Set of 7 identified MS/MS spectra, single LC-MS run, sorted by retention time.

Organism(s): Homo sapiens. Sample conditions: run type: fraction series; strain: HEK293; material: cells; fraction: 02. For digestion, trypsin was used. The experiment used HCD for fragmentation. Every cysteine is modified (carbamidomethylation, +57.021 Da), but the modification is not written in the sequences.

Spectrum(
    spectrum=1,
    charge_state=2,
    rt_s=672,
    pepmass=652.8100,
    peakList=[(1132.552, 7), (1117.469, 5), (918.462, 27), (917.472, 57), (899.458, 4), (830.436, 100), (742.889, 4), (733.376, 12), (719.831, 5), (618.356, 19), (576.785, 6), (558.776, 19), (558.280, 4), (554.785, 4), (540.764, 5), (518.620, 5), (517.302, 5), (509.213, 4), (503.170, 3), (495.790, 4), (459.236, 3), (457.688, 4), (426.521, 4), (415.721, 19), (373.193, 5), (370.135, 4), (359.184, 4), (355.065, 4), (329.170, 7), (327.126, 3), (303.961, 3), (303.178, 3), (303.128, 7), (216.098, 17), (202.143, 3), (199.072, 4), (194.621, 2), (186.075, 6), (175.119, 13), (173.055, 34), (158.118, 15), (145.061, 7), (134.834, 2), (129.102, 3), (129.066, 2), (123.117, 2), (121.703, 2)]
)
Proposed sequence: (+43.01)-ESQSPDTTIQR (confidence 99%)
Modifications: carbamylation on the N-terminus
Precursor neutral mass: 1303.605 Da
Residues the ladder does not order: S2-Q3, T8-I9
Annotation:
- y1 +R, 175.119
- y2 +Q, 303.178
- y4 +TI, 517.302
- y5 +T, 618.356
- y6 +D, 733.376
- y7 +P, 830.436
- y7²⁺, 415.721
- y8 +S, 917.472
- y8²⁺, 459.236
- y10 +SQ, 1132.552
- b1 +(+43.01)-E, 173.055
- y8-H2O, 899.458
- y10-NH3²⁺, 558.280
- b3-H2O, 370.135
- a1, 145.061
- SQ internal, 216.098
- SQS internal, 303.128

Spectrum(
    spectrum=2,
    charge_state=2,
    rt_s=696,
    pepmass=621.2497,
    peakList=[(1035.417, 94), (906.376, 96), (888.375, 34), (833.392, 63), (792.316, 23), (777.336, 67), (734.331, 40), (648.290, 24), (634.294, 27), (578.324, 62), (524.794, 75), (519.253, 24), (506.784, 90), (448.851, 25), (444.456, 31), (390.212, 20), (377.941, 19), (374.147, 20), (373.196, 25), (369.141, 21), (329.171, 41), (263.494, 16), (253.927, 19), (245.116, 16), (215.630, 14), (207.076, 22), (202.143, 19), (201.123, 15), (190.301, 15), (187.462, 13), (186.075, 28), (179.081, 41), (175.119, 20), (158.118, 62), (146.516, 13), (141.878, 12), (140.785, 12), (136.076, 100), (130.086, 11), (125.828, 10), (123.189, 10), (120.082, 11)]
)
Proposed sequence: (+43.01)-YEEEEEQSR (confidence 99%)
Modifications: carbamylation on the N-terminus
Precursor neutral mass: 1240.485 Da
Residues the ladder does not order: Q7-S8
Annotation:
- y1 +R, 175.119
- y3 +QS, 390.212
- y4 +E, 519.253
- y5 +E, 648.290
- y6 +E, 777.336
- y7 +E, 906.376
- y8 +E, 1035.417
- b1 +(+43.01)-Y, 207.076
- y7-H2O, 888.375
- a1, 179.081
- imm. Y, 136.076

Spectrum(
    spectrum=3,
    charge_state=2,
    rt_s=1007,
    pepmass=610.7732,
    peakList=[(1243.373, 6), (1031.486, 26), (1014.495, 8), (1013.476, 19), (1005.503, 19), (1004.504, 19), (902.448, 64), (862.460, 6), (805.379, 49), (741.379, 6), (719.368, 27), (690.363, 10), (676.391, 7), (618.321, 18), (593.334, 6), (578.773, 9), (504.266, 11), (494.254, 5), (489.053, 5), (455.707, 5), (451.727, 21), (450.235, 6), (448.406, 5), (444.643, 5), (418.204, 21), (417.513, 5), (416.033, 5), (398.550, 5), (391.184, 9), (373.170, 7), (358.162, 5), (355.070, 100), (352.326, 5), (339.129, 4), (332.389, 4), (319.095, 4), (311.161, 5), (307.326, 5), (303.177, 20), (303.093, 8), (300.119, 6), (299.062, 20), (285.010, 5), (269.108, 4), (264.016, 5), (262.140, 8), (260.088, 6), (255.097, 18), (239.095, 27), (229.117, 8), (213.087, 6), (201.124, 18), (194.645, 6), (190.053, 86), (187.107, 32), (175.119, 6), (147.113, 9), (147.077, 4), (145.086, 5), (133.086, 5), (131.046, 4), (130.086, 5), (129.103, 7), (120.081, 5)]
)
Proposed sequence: (+42.01)-M(+15.99)EPDSVIEDK (confidence 99%)
Modifications: acetylation on the N-terminus and oxidation on M1
Precursor neutral mass: 1219.532 Da
Residues the ladder does not order: P3-D4, S5-V6
Annotation:
- y1 +K, 147.113
- y2 +D, 262.140
- y3 +E, 391.184
- y4 +I, 504.266
- y6 +SV, 690.363
- y8 +PD, 902.448
- y8²⁺, 451.727
- y9 +E, 1031.486
- b1 +(+42.01)-M(+15.99), 190.053
- b2 +E, 319.095
- y1-H2O, 129.103
- y1-NH3, 130.086
- y3-H2O, 373.170
- y9-H2O, 1013.476
- b2-CH4SO, 255.097
- precursor-CH4SO²⁺, 578.773
- PDS internal, 300.119
- IED internal, 358.162

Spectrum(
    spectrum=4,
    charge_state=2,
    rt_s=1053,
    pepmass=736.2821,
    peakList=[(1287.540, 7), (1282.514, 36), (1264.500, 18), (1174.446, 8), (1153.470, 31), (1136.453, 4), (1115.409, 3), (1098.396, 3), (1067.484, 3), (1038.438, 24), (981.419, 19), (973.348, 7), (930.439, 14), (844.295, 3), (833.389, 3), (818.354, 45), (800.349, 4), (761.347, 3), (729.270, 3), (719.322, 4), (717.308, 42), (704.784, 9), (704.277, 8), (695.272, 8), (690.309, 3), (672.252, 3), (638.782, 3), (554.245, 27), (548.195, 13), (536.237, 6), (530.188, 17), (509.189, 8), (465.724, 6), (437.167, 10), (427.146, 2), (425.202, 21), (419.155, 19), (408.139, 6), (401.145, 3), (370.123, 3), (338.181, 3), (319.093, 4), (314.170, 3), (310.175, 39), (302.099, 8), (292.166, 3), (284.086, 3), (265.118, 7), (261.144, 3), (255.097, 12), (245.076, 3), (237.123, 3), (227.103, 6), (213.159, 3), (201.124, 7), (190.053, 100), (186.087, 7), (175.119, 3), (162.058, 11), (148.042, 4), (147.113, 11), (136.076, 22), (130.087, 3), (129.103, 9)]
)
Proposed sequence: (+43.01)-M(+15.99)ENGYTYEDYK (confidence 99%)
Modifications: carbamylation on the N-terminus and oxidation on M1
Precursor neutral mass: 1470.550 Da
Residues the ladder does not order: M1-N3
Annotation:
- y1 +K, 147.113
- y2 +Y, 310.175
- y3 +D, 425.202
- y4 +E, 554.245
- y5 +Y, 717.308
- y6 +T, 818.354
- y7 +Y, 981.419
- y8 +G, 1038.438
- y1-H2O, 129.103
- y1-NH3, 130.087
- y2-H2O, 292.166
- y4-H2O, 536.237
- y6-H2O, 800.349
- y10-NH3, 1264.500
- b9-CH4SO, 1098.396
- YED internal, 408.139
- TYED internal, 509.189
- imm. Y, 136.076

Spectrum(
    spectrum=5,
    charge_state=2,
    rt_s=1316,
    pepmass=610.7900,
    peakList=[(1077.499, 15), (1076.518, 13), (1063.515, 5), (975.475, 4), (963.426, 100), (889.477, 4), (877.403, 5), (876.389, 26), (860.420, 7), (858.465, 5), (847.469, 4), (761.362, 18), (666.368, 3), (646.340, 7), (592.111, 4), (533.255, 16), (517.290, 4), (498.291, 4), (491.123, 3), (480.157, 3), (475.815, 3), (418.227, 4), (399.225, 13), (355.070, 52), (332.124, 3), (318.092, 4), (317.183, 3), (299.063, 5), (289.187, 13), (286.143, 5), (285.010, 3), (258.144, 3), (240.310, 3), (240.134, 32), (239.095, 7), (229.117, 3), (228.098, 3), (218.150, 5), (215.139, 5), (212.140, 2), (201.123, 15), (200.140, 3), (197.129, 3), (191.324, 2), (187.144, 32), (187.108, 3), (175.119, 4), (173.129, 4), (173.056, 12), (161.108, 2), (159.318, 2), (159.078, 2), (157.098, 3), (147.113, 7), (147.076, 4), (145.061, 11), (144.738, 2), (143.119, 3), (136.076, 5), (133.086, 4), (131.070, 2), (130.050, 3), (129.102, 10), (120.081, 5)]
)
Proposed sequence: (+43.01)-TLSDDLDEAAK (confidence 99%)
Modifications: carbamylation on the N-terminus
Precursor neutral mass: 1219.565 Da
Residues the ladder does not order: none
Annotation:
- y1 +K, 147.113
- y2 +A, 218.150
- y3 +A, 289.187
- y4 +E, 418.227
- y5 +D, 533.255
- y6 +L, 646.340
- y7 +D, 761.362
- y8 +D, 876.389
- y9 +S, 963.426
- y10 +L, 1076.518
- b1 +(+43.01)-T, 145.061
- b2 +L, 258.144
- y1-H2O, 129.102
- y2-H2O, 200.140
- y2-NH3, 201.123
- b2-H2O, 240.134
- a3, 317.183
- DL internal, 229.117
- SDD internal, 318.092

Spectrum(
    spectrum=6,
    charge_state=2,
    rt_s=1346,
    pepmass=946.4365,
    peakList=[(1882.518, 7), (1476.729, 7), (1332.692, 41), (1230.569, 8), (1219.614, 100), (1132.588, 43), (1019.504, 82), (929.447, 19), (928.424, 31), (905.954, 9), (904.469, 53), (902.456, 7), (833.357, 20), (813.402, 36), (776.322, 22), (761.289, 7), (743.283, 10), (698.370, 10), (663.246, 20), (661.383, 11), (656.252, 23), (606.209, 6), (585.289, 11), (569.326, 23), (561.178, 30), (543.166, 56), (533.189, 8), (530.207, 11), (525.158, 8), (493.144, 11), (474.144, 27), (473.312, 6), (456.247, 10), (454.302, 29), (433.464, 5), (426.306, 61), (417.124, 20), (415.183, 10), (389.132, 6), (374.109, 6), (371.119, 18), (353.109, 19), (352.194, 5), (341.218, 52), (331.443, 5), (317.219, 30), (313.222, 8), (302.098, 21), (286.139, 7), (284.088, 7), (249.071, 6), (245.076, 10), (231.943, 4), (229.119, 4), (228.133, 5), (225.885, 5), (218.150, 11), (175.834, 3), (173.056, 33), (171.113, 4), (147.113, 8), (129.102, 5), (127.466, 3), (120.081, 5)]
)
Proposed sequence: (+42.01)-EEDGSLSLDGADSTGVVAK (confidence 99%)
Modifications: acetylation on the N-terminus
Precursor neutral mass: 1890.858 Da
Residues the ladder does not order: E1-D3, G4-S5, G10-D12, S13-T14, G15-V16
Annotation:
- y1 +K, 147.113
- y2 +A, 218.150
- y3 +V, 317.219
- y5 +GV, 473.312
- y7 +ST, 661.383
- y10 +GAD, 904.469
- y11 +D, 1019.504
- y12 +L, 1132.588
- y13 +S, 1219.614
- y14 +L, 1332.692
- y16 +GS, 1476.729
- y1-H2O, 129.102
- EDG-H2O internal, 284.088
- LDG internal, 286.139
- EDG internal, 302.098
- EDGS internal, 389.132

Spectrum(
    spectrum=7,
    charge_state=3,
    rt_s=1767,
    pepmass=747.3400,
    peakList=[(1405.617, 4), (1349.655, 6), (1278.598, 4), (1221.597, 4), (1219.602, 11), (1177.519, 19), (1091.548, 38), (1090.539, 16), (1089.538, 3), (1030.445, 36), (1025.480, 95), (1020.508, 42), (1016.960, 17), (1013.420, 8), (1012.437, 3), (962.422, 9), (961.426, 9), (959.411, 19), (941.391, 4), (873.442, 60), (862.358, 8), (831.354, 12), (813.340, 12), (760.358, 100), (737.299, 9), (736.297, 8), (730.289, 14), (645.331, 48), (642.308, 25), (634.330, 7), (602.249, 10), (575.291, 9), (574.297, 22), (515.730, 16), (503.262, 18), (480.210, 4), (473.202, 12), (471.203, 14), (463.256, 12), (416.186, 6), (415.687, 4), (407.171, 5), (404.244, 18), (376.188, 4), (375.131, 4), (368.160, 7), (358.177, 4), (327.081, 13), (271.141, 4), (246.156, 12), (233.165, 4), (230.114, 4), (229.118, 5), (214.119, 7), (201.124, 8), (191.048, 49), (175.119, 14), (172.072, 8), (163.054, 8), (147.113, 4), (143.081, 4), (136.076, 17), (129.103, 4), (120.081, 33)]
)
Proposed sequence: (+43.01)-M(+15.99)PPYDEQTQAFIDAAQEAR (confidence 99%)
Modifications: carbamylation on the N-terminus and oxidation on M1
Precursor neutral mass: 2238.998 Da
Residues the ladder does not order: P2-T8, Q16-E17
Annotation:
- y1 +R, 175.119
- y2 +A, 246.156
- y4 +QE, 503.262
- y5 +A, 574.297
- y6 +A, 645.331
- y7 +D, 760.358
- y8 +I, 873.442
- y9 +F, 1020.508
- y10 +A, 1091.548
- y11 +Q, 1219.602
- y18²⁺, 1025.480
- b1 +(+43.01)-M(+15.99), 191.048
- y18-NH3²⁺, 1016.960
- a1, 163.054
- AA internal, 143.081
- ID-CO internal, 201.124
- ID internal, 229.118
- QT internal, 230.114
- AAQ internal, 271.141
- PPY internal, 358.177
- FID internal, 376.188
- PPYD internal, 473.202
- PPYDE internal, 602.249
- imm. F, 120.081
- imm. Y, 136.076